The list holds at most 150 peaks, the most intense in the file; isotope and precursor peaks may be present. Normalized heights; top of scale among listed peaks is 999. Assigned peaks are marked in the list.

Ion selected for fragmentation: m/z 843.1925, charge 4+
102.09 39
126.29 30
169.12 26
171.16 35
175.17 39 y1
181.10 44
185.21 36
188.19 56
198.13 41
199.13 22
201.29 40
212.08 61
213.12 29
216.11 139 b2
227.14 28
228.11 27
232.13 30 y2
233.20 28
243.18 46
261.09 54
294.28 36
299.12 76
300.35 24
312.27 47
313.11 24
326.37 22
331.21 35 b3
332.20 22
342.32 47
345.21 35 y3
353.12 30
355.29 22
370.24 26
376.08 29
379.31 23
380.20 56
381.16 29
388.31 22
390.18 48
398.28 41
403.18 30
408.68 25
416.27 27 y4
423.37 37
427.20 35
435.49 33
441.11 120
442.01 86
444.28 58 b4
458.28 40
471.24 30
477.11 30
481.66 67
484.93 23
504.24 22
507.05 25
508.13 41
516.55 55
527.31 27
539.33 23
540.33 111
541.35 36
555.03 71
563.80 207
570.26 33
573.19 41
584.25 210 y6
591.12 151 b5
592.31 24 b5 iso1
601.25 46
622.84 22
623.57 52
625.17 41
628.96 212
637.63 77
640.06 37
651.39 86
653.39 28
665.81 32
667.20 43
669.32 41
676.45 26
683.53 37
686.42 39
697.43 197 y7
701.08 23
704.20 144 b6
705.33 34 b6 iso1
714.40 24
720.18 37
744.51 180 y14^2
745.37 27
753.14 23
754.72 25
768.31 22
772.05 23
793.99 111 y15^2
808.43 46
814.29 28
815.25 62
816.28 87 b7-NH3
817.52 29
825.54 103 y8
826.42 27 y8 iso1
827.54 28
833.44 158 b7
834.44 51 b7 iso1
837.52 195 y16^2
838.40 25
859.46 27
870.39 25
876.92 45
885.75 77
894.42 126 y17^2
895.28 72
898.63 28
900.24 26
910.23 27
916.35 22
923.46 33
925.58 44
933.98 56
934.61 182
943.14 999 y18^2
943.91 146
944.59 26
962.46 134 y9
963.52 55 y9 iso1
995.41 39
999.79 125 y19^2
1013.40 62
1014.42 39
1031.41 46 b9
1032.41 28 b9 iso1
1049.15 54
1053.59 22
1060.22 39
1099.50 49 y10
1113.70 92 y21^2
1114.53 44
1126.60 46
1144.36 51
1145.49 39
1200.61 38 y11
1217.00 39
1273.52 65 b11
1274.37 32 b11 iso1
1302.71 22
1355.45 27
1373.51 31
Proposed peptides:
1. NTDIM(ox)IEPTLEVIPNSVSSITHHQLPAALGR 99%
Elemental formula: C146H241N41O48S; Calculated mass: 3368.7398 Da; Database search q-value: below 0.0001; Organism: Salmonella phage

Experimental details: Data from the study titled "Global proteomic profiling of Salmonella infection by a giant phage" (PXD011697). Origin (species): Salmonella phage SPN3US. The study asks whether mass spectrometry can characterise the proteome of the giant Salmonella phage SPN3US during liquid infection of Salmonella Typhimurium. Cultures were infected with phage or mock-infected with buffer and sampled at several time points after infection. Whole-cell proteins were separated by SDS-PAGE and each lane was cut into slices for LC-MS/MS. Recorded for this sample: material: cells; medium: M9CA medium with glucose. Proteolysis was carried out with trypsin. Spectra from Orbitrap Fusion Lumos. Fragment m/z values are accurate only to about 0.5.